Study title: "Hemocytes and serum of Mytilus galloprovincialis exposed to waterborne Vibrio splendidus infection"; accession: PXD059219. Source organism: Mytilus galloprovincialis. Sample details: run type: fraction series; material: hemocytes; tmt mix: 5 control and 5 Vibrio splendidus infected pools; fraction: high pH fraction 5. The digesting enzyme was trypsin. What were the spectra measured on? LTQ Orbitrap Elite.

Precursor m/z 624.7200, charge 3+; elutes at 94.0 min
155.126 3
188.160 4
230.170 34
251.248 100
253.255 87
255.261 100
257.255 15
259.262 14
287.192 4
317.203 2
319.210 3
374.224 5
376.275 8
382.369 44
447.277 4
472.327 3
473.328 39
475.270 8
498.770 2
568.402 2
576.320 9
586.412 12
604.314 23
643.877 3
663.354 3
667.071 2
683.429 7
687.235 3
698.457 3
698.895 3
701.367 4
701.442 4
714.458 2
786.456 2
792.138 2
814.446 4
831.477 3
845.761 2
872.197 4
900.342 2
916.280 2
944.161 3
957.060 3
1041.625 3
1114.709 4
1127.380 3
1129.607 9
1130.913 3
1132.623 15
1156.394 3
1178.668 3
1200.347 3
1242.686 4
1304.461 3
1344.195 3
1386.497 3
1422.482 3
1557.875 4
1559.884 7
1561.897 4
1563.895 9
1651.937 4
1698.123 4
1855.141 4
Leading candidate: [TMT6plex]-GSTEPLK[TMT6plex]DLPK[TMT6plex] (confidence 99%)
PTMs: a TMT 6/10/11-plex tag on the N-terminus, a TMT 6/10/11-plex tag on K7 and a TMT 6/10/11-plex tag on K11 | Precursor error: +2.4 ppm | Matched intensity: 25% | Bond coverage: 10 of 10 | Protein: protein disulfide-isomerase (MGAL_10B043772, A0A8B6FXU3) | Neutral mass: 1871.138 Da
Peak identities:
- tag ion, 230.170
- b1+, 287.192
- b2+, 374.224
- y1+, 376.275
- a3+, 447.277
- y2+, 473.328
- b3+, 475.270
- y3-H2O+, 568.402
- a4+, 576.320
- y3+, 586.412
- b4+, 604.314
- b8++, 643.877
- y4-H2O+, 683.429
- b5+, 701.367
- y4+, 701.442
- a6+, 786.456
- b6+, 814.446